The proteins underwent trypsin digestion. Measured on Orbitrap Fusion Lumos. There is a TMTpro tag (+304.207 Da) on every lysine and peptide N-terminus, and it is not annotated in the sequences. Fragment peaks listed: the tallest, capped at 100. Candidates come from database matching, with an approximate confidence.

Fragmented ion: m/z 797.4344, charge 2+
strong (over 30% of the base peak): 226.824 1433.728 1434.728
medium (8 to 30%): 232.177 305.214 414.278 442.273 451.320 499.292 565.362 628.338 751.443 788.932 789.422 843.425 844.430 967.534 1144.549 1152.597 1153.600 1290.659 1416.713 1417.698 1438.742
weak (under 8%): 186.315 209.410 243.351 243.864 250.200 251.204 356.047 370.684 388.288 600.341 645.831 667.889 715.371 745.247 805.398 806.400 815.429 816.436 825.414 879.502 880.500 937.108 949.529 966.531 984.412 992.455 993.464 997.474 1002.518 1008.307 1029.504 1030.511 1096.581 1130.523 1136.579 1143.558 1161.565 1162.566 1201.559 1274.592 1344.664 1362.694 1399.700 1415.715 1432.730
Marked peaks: b1 at 442.273; y2 at 565.362; tag ion at 305.214; y1 at 451.320; b5 M+1 at 844.430; a1 at 414.278; b5 at 843.425; b3 at 628.338; precursor-NH3^2+ at 788.932; y7 at 1152.597; y3 at 751.443; b2 at 499.292; y5 at 966.531; b4 at 715.371; b7 at 1143.558; b6 at 1029.504; y4 at 879.502; a3 at 600.341; b5-H2O at 825.414; a5 at 815.429
Likeliest peptide: HGESQWNK
Match probability: 0.99
Chemical formula: C58[13C]14H110N16[15N]4O20 | Calculated mass: 1592.8556 Da | Backbone bonds with an ion: 7 of 7 | Order not fixed by the main ion series: none